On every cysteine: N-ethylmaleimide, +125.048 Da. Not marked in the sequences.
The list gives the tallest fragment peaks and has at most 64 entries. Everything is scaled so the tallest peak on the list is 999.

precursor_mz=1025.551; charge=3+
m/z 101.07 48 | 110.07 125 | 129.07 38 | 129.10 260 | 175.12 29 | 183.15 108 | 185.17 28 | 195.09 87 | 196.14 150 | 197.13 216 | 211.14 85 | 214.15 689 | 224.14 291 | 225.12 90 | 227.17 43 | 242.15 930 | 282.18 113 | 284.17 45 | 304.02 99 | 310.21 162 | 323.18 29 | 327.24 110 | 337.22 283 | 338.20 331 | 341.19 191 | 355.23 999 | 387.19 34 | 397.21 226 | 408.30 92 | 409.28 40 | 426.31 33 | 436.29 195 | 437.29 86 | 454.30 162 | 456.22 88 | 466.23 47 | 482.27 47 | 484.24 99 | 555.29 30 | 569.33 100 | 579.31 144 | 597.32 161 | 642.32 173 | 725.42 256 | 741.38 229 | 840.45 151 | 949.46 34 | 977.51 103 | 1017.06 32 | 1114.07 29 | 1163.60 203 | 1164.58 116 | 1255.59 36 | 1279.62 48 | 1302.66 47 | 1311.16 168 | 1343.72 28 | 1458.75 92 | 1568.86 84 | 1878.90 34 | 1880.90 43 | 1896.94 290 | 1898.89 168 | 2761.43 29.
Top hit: QLIVPLADSLKPGTYTVDWHVVSVDGHK
How sure: 0.90
Modifications: none
Theoretical neutral mass: 3073.6237 Da
Explained intensity: 80%
Backbone bonds with an ion: 13 of 27
Protein: Protein YobA (yobA, P0AA57)
Protein positions: 87-114
Observed mass: 3073.631 Da
Matched peaks:
mz,ion
284.17,y2
341.19,y3
456.22,y4
555.29,y5
642.32,y6
741.38,y7
840.45,y8
977.51,y9
1163.60,y10
1896.94,y17
1311.16,y24 2+
242.15,b2
355.23,b3
454.30,b4
129.10,y1-H2O
323.18,y3-H2O
1878.90,y17-H2O
1302.66,y24-NH3 2+
224.14,b2-H2O
225.12,b2-NH3
337.22,b3-H2O
338.20,b3-NH3
436.29,b4-H2O
101.07,a1
214.15,a2
327.24,a3
426.31,a4
183.15,int(PL-CO)
195.09,int(GH)
197.13,int(VP)
211.14,int(PL)
227.17,int(LI)
282.18,int(PLA)
310.21,int(IVP)
387.19,int(LADS)
397.21,int(PLAD)
484.24,int(PLADS)
597.32,int(PLADSL)
110.07,imm H

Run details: The sample under study is from Escherichia coli. Experimental condition: material: periplasmic proteins; medium: M9 medium; mixed: unlabeled and 15N-labeled cells; fraction: 7. Proteolysis was carried out with trypsin. MS instrument: Q Exactive | fragmentation: HCD.